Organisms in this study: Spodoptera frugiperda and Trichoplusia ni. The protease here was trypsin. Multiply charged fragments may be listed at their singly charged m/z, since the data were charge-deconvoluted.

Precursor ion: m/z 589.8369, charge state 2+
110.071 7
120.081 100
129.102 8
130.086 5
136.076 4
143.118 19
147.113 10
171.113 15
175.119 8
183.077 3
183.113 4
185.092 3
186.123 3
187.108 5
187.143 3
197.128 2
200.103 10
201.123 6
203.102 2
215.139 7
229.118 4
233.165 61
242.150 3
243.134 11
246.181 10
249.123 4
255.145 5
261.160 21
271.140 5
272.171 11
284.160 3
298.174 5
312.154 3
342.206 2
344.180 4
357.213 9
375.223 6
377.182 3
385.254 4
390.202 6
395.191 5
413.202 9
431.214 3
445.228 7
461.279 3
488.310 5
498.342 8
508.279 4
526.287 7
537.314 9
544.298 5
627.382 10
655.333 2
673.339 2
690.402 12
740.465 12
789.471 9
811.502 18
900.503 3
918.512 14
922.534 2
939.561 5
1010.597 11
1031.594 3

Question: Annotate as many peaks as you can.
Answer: immonium F (120.081) | y1-H2O (129.102) | y1-NH3 (130.086) | y1 (147.113) | VT-H2O internal (183.113) | TT-H2O internal (185.092) | TI-CO internal (187.143) | TI-H2O internal (197.128) | VT internal (201.123) | TT internal (203.102) | TI internal (215.139) | EV internal (229.118) | a2 (233.165) | LE internal (243.134) | y2 (246.181) | b2 (261.160) | TIE internal (344.180) | y3-H2O (357.213) | y3 (375.223) | b3 (390.202) | EVTT internal (431.214) | TTIE internal (445.228) | y4 (488.310) | y6 (690.402) | y7 (789.471) | y8-H2O (900.503) | y8 (918.512) | y9 (1031.594)

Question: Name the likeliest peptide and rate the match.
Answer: FLEVTTIEVK [99%]